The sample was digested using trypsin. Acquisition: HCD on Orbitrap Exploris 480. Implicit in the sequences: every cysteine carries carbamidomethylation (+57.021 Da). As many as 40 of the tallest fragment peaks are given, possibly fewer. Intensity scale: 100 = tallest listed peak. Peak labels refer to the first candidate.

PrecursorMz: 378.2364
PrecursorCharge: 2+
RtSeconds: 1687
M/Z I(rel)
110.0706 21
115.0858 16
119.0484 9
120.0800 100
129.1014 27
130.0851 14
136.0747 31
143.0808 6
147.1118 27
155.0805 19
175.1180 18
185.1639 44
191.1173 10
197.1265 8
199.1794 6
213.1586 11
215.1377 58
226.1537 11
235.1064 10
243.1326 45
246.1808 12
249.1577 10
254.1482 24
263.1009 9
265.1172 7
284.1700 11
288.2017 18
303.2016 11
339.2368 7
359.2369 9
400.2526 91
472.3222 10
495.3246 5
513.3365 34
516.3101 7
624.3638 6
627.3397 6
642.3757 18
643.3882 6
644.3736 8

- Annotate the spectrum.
  129.1014 y1-H2O | 130.0851 y1-NH3 | 147.1118 y1 | 215.1377 a2 | 243.1326 b2 | 246.1808 y2 | 254.1482 int. PGV | 303.2016 y3 | 400.2526 y4 | 513.3365 y5 | 624.3638 y6-H2O | 642.3757 y6

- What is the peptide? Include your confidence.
  LEIPGVK [99%]

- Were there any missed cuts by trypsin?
  There are none.

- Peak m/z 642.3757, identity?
  The ion at m/z 642.3757 is y6, corresponding to the last 6 residues (EIPGVK), charge 1+.

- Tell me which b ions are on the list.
  b2.

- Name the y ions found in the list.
  y1, y2, y3, y4, y5 and y6.